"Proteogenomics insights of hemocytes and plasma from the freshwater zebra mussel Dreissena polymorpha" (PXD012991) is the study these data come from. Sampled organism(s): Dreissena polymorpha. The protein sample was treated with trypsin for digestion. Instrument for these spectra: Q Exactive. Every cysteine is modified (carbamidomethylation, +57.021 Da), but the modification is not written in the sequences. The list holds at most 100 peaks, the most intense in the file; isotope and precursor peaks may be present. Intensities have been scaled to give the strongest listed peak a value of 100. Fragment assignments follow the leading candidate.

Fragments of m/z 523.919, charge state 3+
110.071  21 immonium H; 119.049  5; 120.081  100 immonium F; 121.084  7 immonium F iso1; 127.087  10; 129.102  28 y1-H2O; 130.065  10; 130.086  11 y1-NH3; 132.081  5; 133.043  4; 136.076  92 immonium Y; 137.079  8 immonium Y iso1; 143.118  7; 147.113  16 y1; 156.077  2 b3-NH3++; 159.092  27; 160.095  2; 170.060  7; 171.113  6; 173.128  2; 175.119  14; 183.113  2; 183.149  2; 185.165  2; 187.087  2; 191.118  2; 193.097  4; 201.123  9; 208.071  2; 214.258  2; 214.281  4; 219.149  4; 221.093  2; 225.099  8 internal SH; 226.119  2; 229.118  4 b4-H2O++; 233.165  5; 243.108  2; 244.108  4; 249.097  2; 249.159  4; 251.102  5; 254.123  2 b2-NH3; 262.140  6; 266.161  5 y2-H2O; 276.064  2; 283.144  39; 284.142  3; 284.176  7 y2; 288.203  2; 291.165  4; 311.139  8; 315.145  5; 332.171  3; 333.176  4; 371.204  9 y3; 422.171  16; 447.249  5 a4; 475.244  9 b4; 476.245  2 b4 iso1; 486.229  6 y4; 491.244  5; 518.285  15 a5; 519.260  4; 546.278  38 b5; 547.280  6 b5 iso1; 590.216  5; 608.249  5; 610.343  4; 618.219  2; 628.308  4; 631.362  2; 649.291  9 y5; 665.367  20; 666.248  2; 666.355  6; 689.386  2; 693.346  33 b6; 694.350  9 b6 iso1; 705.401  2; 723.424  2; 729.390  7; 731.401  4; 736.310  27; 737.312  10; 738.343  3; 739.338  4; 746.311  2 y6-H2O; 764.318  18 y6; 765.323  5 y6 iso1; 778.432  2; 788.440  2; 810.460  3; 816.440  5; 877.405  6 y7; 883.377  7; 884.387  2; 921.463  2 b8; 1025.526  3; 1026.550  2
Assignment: NRGFAFLDYDSHK (confidence 99%)
Chemical formula: C71H100N20O21 | Intensity explained: 55% | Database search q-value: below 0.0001 | Protein match: RRM domain-containing protein (DPMN_042834, A0A9D4HZ43) | Protein's organism: Dreissena polymorpha | Precursor neutral mass: 1568.735 Da | Residues whose order the peaks leave open: N1-F4